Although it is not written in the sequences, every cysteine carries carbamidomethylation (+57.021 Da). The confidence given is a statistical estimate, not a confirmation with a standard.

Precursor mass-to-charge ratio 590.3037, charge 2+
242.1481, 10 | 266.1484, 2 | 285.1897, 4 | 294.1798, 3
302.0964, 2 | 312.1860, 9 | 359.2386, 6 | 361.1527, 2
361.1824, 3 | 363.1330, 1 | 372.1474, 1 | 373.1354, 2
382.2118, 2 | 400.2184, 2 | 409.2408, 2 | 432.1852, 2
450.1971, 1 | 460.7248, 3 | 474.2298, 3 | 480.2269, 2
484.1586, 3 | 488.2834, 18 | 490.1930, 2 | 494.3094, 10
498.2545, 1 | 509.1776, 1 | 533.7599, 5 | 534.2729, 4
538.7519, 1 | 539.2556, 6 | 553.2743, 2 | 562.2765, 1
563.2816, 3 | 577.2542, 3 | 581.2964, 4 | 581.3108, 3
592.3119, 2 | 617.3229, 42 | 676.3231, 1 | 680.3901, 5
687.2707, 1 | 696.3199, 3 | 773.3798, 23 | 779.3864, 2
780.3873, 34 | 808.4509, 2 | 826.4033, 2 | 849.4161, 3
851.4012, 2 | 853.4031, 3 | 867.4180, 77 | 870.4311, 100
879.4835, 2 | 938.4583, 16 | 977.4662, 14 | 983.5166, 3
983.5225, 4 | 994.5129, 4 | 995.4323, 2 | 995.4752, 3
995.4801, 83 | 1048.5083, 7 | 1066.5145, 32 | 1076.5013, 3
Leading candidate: LAGASYEEIAR
Reliability: very high, 99%
Lower-ranked matches: none
Mods: none
Monoisotopic mass: 1178.5932 Da
Mass error: -0.3 ppm
Share of listed intensity explained: 59%
Protein match: Imidazolonepropionase (hutI, B8H2S2)
Location: 87-97
Taxon: Caulobacter vibrioides
Neutral mass: 1178.593 Da
Labelled peaks: b3 at 242.1481, y3 at 359.2386, b5-H2O at 382.2118, b5 at 400.2184, y8-H2O++ at 460.7248, y4 at 488.2834, y10++ at 533.7599, b6 at 563.2816, parent-H2O++ at 581.2964, y5 at 617.3229, y6 at 780.3873, y7-H2O at 849.4161, y7 at 867.4180, y8 at 938.4583, y9-H2O at 977.4662, y9 at 995.4801, y10-H2O at 1048.5083, y10 at 1066.5145
Probable co-eluting peptide: GEDAQWPHLK, charge 2, m/z 590.79; its peaks: b3 at 302.0964, b4 at 373.1354, y4 at 494.3094, y5 at 680.3901, b6 at 687.2707, y6 at 808.4509, y7 at 879.4835, y8 at 994.5129

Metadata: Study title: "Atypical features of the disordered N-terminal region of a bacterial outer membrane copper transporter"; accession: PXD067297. This sample is of Caulobacter vibrioides NA1000 origin. Experimental condition: strain: NA1000; medium: PYE. Proteolysis was carried out with trypsin. Spectrometer: timsTOF Pro.